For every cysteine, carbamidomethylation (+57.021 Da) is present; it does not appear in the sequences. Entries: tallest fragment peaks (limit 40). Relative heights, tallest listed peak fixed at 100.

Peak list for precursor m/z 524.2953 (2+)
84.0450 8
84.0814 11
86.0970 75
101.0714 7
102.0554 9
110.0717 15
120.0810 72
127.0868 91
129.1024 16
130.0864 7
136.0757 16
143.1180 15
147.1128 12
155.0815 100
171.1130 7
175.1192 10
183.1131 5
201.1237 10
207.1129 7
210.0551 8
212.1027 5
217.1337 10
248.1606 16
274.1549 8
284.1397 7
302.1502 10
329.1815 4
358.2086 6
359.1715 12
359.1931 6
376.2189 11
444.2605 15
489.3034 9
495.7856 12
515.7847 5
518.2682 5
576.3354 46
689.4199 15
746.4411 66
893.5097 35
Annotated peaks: 147.1128 [y1], 248.1606 [y2], 376.2189 [y3], 489.3034 [y4], 576.3354 [y5], 689.4199 [y6], 746.4411 [y7], 893.5097 [y8], 495.7856 [y9++], 155.0815 [b2], 302.1502 [b3], 359.1715 [b4], 129.1024 [y1-H2O], 130.0864 [y1-NH3], 358.2086 [y3-H2O], 359.1931 [y3-NH3], 284.1397 [b3-H2O], 127.0868 [a2], 274.1549 [a3], 515.7847 [prec-NH3++], 143.1180 [int GI-CO], 171.1130 [int GI], 183.1131 [int IS-H2O], 201.1237 [int IS], 329.1815 [int SLQ], 84.0450 [immonium Q-NH3], 84.0814 [immonium K-NH3], 86.0970 [immonium L/I], 101.0714 [immonium Q], 120.0810 [immonium F]
Rank 1: GPFGISLQTK [0.99]
PTMs: none | Monoisotopic mass: 1046.5760 Da | Error: +0.0 ppm | Share of listed intensity explained: 87% | Bond coverage: 9 of 9 | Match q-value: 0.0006 | Protein: Insulinase family protein (H16_A0365, Q0KEQ5) | Precursor neutral mass: 1046.576 Da

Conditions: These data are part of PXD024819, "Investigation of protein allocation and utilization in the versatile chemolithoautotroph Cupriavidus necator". Source species: Cupriavidus necator H16. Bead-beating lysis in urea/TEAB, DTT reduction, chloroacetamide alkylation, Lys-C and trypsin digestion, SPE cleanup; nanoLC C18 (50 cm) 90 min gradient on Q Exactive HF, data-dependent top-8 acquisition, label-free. Sample conditions: strain: H16 (DSM 428); genome: GCA_000009285.2; material: whole cells; setting: chemostat steady state; medium: minimal medium, ammonium limitation (fructose carbon source); dilution rate: 0.25 per hour. Peptides were generated by digestion with trypsin. Fragmentation by HCD; spectra measured on Q Exactive HF.